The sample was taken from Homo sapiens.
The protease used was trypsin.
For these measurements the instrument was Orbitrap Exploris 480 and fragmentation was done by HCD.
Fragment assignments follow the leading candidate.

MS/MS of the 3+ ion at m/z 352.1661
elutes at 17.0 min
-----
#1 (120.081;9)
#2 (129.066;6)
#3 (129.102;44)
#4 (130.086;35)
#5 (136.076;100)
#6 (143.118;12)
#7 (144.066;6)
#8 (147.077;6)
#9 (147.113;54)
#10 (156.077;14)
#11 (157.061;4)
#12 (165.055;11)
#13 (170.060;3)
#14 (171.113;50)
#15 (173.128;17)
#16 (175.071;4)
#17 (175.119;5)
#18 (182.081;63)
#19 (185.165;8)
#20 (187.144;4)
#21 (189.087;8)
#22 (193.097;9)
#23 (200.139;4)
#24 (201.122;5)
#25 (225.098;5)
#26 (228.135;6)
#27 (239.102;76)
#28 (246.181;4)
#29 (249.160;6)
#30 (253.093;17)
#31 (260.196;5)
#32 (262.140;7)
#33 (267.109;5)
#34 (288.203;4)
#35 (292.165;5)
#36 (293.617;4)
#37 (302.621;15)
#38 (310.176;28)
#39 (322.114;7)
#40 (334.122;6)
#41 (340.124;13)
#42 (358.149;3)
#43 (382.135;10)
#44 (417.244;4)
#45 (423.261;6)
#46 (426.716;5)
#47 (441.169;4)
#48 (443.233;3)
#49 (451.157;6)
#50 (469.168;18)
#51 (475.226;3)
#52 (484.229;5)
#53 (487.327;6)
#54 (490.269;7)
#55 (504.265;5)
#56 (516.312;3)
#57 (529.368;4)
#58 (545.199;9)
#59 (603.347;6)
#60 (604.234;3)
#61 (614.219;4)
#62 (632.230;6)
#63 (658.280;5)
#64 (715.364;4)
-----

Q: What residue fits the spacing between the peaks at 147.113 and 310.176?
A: The residue mass of tyrosine (Y) is 163.063, which matches the gap of 163.063.

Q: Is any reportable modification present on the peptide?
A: No, none to report.

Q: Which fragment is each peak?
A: 147.113 [y1 +K]; 310.176 [y2 +Y]; 423.261 [y3 +L]; 715.364 [y5 +EY]; 426.716 [y6^2+ +H]; 484.229 [y7^2+ +D]; 340.124 [b3 +SDH]; 469.168 [b4 +E]; 632.230 [b5 +Y]; 129.102 [y1-H2O]; 130.086 [y1-NH3]; 292.165 [y2-H2O]; 147.077 [y2-NH3^2+]; 475.226 [y7-H2O^2+]; 322.114 [b3-H2O]; 451.157 [b4-H2O]; 614.219 [b5-H2O]; 175.071 [a2]; 441.169 [a4]; 604.234 [a5]; 382.135 [int. DHE]; 545.199 [int. DHEY]; 136.076 [immonium Y]

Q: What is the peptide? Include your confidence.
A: SDHEYLYK (99%)

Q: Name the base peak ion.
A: For m/z 136.076, the assignment is immonium Y: the immonium ion of tyrosine.

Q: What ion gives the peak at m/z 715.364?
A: The peak at m/z 715.364 belongs to y5, i.e. the last 5 residues (EYLYK), charge 1+.